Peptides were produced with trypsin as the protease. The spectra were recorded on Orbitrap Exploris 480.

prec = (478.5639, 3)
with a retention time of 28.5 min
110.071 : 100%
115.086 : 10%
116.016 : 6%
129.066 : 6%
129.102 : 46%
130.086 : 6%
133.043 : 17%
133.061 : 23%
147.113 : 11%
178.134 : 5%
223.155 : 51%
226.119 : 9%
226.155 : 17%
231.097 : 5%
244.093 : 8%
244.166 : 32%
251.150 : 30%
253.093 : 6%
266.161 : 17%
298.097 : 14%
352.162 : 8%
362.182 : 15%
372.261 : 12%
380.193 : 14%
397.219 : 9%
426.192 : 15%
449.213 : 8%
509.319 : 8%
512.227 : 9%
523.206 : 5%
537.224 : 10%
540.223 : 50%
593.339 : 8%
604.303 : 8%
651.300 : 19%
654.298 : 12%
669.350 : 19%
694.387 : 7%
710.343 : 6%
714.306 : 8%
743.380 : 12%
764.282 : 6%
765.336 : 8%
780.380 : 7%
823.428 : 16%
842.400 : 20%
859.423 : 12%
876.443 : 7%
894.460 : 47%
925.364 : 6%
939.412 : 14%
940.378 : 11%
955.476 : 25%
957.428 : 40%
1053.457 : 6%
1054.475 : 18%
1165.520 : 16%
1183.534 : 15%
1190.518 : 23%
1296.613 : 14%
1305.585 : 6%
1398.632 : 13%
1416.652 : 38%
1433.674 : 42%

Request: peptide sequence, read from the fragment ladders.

Precursor (3+) at m/z 478.5639: neutral mass 1432.670 Da.

y series, read from the C-terminus, beginning at water plus a proton (19.018):
y1 147.113: +128.095 = K
y2 244.166: +97.053 = P
y3 372.261: +128.095 = K
y4 509.319: +137.058 = H
y5 669.350: +160.031 = C(+57.02)
y7 894.460: +225.110 = a gap, perhaps P + Q
y9 1183.534: +289.074 = a gap, perhaps C(+57.02) + E
y10 1296.613: +113.079 = L/I
What is left from the last y ion to MH+: 137.06 = H

b ladder, starting at 1.007 for a proton, read from the N-terminus:
b2 251.150: +250.143 = a gap, perhaps H + L/I
b3 380.193: +129.043 = E
b4 540.223: +160.030 = C(+57.02)
b6 765.336: +225.113 = a gap, perhaps P + Q
b7 925.364: +160.028 = C(+57.02)
b9 1190.518: +265.154 = a gap, perhaps H + K
Difference between MH+ less water and the last b ion: 225.15 = a gap, perhaps K + P

What the steps support is HLEC[Carbamidomethyl][225.113]C[Carbamidomethyl]HKPK; they leave the rest open. Any L could be I.

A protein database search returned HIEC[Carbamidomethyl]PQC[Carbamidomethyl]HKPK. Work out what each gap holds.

225.113 = PQ (calculated 225.111)
The whole peptide comes to 1432.670 Da, against 1432.670 measured.

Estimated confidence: high
Interpreted peaks:
m/z 147.113: y_1 +K
m/z 244.166: y_2 +P
m/z 372.261: y_3 +K
m/z 509.319: y_4 +H
m/z 669.350: y_5 +C[Carbamidomethyl]
m/z 894.460: y_7 +PQ
m/z 1183.534: y_9 +EC[Carbamidomethyl]
m/z 1296.613: y_10 +I
m/z 251.150: b_2 +HI
m/z 380.193: b_3 +E
m/z 540.223: b_4 +C[Carbamidomethyl]
m/z 765.336: b_6 +PQ
m/z 925.364: b_7 +C[Carbamidomethyl]
m/z 1190.518: b_9 +HK
m/z 129.102: y_1-H2O
m/z 130.086: y_1-NH3
m/z 226.155: y_2-H2O
m/z 780.380: y_6-NH3
m/z 1165.520: y_9-H2O
m/z 362.182: b_3-H2O
m/z 523.206: b_8-NH3 2+
m/z 223.155: a_2
m/z 512.227: a_4
m/z 1433.674: p
m/z 226.119: int PQ
m/z 266.161: int HK
m/z 298.097: int C[Carbamidomethyl]H
m/z 426.192: int C[Carbamidomethyl]HK
m/z 651.300: int PQC[Carbamidomethyl]HK
m/z 110.071: Imm-H
m/z 133.043: Imm-C(cam)